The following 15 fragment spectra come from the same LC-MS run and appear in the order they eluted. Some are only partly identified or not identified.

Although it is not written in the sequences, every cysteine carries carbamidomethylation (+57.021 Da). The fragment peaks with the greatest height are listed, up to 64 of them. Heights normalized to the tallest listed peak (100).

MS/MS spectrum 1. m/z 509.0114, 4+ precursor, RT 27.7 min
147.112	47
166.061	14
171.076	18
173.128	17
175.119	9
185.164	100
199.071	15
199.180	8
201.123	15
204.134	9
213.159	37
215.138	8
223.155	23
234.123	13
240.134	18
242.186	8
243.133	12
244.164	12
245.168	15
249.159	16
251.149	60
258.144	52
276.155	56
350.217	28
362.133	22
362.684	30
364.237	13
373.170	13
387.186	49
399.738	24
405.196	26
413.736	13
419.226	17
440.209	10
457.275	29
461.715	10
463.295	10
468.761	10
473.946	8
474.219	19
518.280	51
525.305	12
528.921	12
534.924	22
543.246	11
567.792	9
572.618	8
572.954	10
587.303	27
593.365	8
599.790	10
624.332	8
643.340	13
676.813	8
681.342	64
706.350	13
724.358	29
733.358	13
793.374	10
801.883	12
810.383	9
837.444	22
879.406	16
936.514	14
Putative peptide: not identified
Neutral mass: 2032.016 Da

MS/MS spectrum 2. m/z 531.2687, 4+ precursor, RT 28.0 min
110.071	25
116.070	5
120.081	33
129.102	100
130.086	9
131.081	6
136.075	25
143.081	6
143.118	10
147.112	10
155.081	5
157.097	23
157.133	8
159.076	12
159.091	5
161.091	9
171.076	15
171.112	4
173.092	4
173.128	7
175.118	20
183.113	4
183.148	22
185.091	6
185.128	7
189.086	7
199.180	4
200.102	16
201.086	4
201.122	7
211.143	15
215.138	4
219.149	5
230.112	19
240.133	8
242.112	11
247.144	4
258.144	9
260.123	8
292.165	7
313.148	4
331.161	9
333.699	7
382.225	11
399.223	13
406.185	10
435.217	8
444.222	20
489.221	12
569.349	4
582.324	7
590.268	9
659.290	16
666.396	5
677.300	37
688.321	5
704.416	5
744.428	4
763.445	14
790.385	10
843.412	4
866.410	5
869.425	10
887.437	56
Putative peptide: unknown
Neutral mass: 2121.046 Da

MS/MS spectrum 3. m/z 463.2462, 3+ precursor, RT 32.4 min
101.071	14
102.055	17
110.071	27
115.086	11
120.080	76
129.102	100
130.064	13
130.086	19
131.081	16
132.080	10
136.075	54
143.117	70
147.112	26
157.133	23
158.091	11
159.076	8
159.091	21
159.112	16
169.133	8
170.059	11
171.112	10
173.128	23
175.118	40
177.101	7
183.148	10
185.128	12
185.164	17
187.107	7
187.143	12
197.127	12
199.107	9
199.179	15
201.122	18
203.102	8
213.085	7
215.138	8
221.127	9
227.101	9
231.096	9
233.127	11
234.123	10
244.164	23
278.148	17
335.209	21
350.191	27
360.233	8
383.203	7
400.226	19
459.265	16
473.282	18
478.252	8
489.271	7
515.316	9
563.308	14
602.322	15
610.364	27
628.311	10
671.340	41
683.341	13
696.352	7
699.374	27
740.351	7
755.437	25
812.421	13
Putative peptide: ITETFLGHDNIK
Reliability: 55%
Runners-up: something unlisted - 45%
Neutral mass: 1386.717 Da
Assigned peaks: 147.11 (y1), 489.27 (y4), 683.34 (y6), 215.14 (b2), 129.10 (y1-H2O), 130.09 (y1-NH3), 197.13 (b2-H2O), 187.14 (a2), 102.06 (immonium E), 110.07 (immonium H), 120.08 (immonium F)

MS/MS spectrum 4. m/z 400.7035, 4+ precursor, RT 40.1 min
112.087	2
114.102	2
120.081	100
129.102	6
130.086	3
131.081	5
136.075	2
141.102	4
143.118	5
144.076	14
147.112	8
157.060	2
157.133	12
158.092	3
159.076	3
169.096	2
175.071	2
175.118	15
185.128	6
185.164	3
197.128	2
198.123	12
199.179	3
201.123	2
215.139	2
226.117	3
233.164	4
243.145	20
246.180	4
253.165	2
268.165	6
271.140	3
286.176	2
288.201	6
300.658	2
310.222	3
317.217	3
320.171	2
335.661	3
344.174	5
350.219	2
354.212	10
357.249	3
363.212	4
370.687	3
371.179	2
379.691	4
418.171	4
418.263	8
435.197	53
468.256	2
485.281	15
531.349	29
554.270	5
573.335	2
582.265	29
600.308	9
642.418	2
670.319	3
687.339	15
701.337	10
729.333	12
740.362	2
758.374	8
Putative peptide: no confident match
Neutral mass: 1598.785 Da

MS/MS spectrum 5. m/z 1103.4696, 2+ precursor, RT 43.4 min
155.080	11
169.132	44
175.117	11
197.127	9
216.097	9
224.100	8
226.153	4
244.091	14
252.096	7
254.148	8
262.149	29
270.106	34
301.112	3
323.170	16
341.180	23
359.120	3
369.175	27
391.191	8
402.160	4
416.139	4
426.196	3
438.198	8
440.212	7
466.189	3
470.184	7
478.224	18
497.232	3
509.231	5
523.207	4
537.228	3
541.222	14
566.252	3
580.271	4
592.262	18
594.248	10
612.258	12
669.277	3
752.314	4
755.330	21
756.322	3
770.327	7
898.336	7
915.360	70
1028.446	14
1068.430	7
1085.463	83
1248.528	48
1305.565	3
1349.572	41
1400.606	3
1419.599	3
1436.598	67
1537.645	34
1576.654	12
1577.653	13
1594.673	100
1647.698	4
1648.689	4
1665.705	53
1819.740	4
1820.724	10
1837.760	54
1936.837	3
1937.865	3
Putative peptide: unassigned
Neutral mass: 2204.925 Da

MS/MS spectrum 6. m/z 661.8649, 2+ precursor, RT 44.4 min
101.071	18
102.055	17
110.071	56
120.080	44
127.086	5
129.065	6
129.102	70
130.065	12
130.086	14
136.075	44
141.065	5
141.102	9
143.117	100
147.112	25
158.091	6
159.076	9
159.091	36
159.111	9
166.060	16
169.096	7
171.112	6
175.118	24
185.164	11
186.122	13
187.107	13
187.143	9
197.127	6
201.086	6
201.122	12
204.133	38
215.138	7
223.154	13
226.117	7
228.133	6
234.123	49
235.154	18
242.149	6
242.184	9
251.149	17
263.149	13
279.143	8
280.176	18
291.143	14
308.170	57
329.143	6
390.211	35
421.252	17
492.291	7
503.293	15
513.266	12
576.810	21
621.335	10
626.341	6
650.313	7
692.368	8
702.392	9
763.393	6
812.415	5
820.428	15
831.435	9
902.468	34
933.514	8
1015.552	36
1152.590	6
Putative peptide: QVVHEGVAWIGK
Reliability: 70%
Runners-up: something unlisted - 30%
Neutral mass: 1321.715 Da
Assigned peaks: 147.11 (y1), 204.13 (y2), 503.29 (y4), 228.13 (b2), 650.31 (b6), 820.43 (b8), 129.10 (y1-H2O), 130.09 (y1-NH3), 186.12 (y2-H2O), 187.11 (y2-NH3), 101.07 (a1), 102.06 (immonium E), 110.07 (immonium H), 159.09 (immonium W)

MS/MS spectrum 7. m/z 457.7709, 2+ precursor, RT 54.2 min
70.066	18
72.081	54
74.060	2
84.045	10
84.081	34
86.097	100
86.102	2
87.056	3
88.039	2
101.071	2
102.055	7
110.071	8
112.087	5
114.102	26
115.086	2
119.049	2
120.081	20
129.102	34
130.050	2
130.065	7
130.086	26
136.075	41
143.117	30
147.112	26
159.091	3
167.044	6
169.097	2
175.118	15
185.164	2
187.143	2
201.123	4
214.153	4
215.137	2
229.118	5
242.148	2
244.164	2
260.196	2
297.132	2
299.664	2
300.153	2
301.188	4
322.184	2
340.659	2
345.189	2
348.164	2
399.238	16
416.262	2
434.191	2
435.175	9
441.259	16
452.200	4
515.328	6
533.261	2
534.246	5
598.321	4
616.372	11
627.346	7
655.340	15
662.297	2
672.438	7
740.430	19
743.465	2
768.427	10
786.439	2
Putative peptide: no peptide assigned
Neutral mass: 913.527 Da

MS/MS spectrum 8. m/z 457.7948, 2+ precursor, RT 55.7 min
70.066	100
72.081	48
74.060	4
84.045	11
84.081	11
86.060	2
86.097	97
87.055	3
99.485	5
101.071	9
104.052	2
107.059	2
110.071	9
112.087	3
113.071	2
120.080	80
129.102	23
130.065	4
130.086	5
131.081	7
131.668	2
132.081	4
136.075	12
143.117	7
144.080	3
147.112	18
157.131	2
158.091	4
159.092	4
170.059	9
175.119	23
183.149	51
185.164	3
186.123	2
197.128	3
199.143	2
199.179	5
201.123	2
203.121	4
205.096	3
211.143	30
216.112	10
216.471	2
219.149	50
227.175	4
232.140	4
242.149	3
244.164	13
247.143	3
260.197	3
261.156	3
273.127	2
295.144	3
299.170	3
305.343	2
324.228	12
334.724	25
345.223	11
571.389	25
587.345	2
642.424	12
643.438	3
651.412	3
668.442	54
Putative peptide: FVPLLIGR
Reliability: 60%
Runners-up: something unlisted - 40%
Neutral mass: 913.575 Da
Assigned peaks: 175.12 (y1), 232.14 (y2), 345.22 (y3), 571.39 (y5), 668.44 (y6), 334.72 (y6++), 247.14 (b2), 158.09 (y1-NH3), 651.41 (y6-NH3), 219.15 (a2), 183.15 (internal-PL-CO), 197.13 (internal-VP), 199.18 (internal-LL-CO), 211.14 (internal-PL), 227.18 (internal-LL), 324.23 (internal-PLL), 70.07 (immonium P), 72.08 (immonium V), 86.10 (immonium L/I), 112.09 (immonium R-NH3), 120.08 (immonium F)

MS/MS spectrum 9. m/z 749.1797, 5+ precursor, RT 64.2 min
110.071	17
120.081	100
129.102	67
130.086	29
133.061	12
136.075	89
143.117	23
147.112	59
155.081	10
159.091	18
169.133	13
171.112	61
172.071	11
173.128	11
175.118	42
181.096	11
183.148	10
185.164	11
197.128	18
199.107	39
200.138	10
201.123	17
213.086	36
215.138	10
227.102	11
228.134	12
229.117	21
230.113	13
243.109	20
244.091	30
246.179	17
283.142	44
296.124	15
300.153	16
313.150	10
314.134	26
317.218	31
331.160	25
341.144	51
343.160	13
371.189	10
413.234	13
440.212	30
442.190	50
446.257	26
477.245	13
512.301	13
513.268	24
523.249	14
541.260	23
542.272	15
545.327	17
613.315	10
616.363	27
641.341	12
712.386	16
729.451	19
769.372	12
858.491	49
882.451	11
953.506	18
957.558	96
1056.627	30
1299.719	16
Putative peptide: no peptide assigned
Neutral mass: 3740.862 Da
Part of the spectrum fits: TPDQVVEIAVEAVK/2 at m/z 749.41, with 147.11 (y1), 199.11 (b2), 246.18 (y2), 314.13 (b3), 317.22 (y3), 541.26 (b5), 545.33 (y5), 616.36 (y6), 729.45 (y7), 769.37 (b7), 858.49 (y8), 882.45 (b8), 957.56 (y9), 1056.63 (y10), 1299.72 (y12)

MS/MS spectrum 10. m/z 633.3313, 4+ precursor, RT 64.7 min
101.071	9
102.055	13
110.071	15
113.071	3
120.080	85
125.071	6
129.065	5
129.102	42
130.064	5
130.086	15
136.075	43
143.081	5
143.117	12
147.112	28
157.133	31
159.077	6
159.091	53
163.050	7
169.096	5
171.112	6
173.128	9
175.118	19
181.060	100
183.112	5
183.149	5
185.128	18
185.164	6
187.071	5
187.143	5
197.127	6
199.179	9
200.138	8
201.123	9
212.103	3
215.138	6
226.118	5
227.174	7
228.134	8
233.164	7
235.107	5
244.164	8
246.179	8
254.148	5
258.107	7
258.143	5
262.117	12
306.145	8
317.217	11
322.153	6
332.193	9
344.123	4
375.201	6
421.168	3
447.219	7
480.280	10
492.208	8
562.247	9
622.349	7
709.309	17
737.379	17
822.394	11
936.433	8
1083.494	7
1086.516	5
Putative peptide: no confident match
Neutral mass: 2529.296 Da

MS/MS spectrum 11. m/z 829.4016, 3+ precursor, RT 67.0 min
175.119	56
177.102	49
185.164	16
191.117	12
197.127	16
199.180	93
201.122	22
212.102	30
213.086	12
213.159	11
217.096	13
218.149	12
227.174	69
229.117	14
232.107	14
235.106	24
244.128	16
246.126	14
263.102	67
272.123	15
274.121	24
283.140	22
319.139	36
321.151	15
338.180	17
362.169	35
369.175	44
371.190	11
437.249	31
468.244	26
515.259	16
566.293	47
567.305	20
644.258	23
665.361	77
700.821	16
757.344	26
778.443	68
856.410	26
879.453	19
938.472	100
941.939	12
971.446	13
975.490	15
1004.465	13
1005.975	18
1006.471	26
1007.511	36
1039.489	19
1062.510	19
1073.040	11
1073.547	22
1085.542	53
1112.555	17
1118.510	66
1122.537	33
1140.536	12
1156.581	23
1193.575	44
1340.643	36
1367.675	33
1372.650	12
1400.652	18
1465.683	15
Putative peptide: unknown
Neutral mass: 2485.183 Da

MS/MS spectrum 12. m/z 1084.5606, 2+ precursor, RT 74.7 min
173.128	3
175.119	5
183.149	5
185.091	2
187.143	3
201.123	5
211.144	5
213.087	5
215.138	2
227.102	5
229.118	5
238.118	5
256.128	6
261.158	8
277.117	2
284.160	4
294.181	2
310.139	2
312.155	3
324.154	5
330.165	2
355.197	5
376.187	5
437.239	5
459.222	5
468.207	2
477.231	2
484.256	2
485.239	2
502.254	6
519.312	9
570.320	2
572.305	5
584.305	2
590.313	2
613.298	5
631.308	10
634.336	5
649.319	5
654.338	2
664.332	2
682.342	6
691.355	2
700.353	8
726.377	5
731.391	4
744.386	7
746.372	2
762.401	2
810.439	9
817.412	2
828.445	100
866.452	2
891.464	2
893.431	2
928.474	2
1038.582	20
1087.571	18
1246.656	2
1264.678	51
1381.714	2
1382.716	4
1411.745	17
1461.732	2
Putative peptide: no confident match
Neutral mass: 2167.107 Da

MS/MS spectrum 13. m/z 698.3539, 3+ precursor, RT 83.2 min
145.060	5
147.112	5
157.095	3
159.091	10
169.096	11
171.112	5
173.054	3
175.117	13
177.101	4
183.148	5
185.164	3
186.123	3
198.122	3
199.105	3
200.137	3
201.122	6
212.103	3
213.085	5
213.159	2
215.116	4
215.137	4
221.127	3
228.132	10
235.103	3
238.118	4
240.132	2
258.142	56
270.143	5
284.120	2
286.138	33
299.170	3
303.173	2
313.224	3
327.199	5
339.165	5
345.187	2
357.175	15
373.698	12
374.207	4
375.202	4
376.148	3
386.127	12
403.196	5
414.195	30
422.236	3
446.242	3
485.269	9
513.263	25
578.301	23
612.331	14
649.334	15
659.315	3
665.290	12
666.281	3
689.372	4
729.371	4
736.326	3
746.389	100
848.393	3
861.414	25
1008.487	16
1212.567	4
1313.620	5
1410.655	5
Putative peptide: no reliable match
Neutral mass: 2092.040 Da

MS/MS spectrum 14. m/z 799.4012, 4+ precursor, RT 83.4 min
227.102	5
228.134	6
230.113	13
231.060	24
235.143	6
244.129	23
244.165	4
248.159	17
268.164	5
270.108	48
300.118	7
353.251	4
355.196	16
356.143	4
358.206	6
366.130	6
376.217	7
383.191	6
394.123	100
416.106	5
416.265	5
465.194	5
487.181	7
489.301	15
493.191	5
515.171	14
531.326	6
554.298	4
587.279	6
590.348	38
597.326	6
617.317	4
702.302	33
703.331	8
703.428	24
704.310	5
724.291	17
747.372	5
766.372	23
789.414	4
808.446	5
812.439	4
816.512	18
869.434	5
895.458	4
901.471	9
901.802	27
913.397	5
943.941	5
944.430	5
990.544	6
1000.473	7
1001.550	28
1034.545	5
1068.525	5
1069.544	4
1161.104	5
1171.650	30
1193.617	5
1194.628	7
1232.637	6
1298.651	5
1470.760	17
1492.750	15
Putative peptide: no confident match
Neutral mass: 3193.576 Da

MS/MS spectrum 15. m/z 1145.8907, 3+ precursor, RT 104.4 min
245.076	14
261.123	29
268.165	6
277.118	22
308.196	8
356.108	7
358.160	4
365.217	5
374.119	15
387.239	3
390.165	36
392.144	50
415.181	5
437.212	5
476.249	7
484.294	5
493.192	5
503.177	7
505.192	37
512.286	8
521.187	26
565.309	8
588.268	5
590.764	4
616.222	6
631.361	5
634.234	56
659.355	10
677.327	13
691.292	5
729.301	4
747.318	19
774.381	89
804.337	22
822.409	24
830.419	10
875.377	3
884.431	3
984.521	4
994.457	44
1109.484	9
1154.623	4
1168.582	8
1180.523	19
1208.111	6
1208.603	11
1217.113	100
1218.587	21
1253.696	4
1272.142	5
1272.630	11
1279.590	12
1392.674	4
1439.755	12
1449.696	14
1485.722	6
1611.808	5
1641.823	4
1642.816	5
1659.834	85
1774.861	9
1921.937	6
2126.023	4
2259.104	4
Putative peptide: no confident match
Neutral mass: 3434.650 Da

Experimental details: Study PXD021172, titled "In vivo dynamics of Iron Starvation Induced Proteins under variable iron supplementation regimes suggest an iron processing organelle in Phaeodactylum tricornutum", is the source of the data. organism=Phaeodactylum tricornutum. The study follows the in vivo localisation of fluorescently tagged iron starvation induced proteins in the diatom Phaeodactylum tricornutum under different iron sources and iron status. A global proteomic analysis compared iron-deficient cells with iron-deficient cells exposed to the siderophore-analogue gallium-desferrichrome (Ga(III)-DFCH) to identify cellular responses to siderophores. Conditions of this sample: material: cells. The proteins were cleaved with trypsin. Instrument = Q Exactive Plus.